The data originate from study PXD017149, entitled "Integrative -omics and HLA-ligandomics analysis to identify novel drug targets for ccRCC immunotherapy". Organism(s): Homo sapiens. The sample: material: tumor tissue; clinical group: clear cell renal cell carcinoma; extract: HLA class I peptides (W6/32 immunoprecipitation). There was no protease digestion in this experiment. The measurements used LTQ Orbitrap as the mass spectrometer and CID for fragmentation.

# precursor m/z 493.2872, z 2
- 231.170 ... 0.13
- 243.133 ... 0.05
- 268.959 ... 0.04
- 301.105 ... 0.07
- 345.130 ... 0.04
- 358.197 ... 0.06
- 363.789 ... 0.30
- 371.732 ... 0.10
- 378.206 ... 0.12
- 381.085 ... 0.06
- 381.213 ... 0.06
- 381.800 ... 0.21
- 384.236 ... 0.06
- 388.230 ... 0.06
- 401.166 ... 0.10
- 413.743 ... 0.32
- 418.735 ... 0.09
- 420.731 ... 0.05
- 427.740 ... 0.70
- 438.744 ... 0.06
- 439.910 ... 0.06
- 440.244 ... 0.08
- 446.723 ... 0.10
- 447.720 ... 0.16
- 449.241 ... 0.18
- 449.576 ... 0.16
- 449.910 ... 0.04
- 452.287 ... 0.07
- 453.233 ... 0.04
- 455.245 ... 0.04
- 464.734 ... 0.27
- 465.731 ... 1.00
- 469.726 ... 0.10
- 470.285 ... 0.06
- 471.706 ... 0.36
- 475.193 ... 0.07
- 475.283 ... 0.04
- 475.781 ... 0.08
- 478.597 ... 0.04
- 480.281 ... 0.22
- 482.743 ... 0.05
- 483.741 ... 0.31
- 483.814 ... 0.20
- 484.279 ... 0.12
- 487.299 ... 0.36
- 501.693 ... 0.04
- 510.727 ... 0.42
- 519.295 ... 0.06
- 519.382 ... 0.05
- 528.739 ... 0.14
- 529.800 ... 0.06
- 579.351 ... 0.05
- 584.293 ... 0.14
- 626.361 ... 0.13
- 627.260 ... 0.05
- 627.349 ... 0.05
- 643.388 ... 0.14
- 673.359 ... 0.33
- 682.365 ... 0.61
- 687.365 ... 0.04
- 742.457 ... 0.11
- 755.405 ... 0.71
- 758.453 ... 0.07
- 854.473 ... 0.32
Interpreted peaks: 231.170 = y2 | 384.236 = b3 | 626.361 = b5 | 755.405 = b6 | 378.206 = b6++ | 854.473 = b7 | 427.740 = b7++ | 418.735 = b7-H2O++ | 484.279 = precursor-H2O++
Sequence: VQRELEVL
ID confidence: 95%
Competing matches: none
Chemical formula: C43H76N12O14
Monoisotopic mass: 984.5604 Da
Precursor mass error: -0.6 ppm
Matched intensity: 23%
Bonds covered: 4 of 7
Protein match: Myosin phosphatase Rho-interacting protein (MPRIP, Q6WCQ1)
Protein positions: 816-823
Neutral mass: 984.560 Da
Residues whose order the peaks leave open: V1-R3, E4-L5